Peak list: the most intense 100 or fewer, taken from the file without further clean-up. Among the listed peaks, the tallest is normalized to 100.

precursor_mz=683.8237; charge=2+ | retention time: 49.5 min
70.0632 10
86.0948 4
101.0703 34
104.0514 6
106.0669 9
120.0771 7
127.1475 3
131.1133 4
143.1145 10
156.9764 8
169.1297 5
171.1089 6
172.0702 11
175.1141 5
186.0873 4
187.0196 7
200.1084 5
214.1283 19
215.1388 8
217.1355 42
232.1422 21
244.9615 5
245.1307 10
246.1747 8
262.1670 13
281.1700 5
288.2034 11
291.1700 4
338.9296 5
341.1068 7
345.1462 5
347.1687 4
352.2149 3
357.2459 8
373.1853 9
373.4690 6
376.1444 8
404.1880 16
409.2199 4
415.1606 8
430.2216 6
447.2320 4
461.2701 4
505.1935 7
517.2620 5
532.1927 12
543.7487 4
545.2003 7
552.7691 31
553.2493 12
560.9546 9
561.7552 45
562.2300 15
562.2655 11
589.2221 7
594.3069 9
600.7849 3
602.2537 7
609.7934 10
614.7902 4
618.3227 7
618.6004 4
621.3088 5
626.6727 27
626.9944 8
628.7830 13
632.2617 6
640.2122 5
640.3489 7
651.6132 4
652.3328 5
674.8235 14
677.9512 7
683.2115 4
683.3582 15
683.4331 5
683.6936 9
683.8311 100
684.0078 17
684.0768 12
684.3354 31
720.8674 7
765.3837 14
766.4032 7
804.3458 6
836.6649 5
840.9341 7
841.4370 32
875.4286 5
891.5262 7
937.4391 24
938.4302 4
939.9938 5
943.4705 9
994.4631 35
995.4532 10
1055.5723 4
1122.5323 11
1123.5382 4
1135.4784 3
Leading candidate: MLQGGDFTLGDGR - very high, 99%
Modified residues: none
Monoisotopic mass: 1365.6347 Da
Precursor error: -1.4 ppm
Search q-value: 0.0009
Source protein: Peptidyl-prolyl cis-trans isomerase (L484_022005, W9RP45)
Residues: 99-111
Precursor neutral mass: 1365.633 Da
Residues the ladder does not order: M1-L2, G5-D6, G12-R13
Fragment matches:
m/z 232.1422: y2 +GR
m/z 347.1687: y3 +D
m/z 404.1880: y4 +G
m/z 517.2620: y5 +L
m/z 618.3227: y6 +T
m/z 765.3837: y7 +F
m/z 937.4391: y9 +GD
m/z 994.4631: y10 +G
m/z 1122.5323: y11 +Q
m/z 561.7552: y11^2
m/z 245.1307: b2 +ML
m/z 373.1853: b3 +Q
m/z 602.2537: b6 +GGD
m/z 214.1283: y2-H2O
m/z 553.2493: y11-NH3^2
m/z 609.7934: y12-NH3^2
m/z 217.1355: a2
m/z 674.8235: p-H2O^2
m/z 86.0948: Imm-L/I
m/z 101.0703: Imm-Q
m/z 104.0514: Imm-M
m/z 1123.5382: y11 iso1

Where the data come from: In terms of species, the sample is from Morus alba. The sample: material: suspension culture cells; extract: total protein, phenol extraction, tryptic digest. The digest was prepared with trypsin. The fragmentation method was CID, and the measurements were made on 6550 iFunnel Q-TOF LC/MS.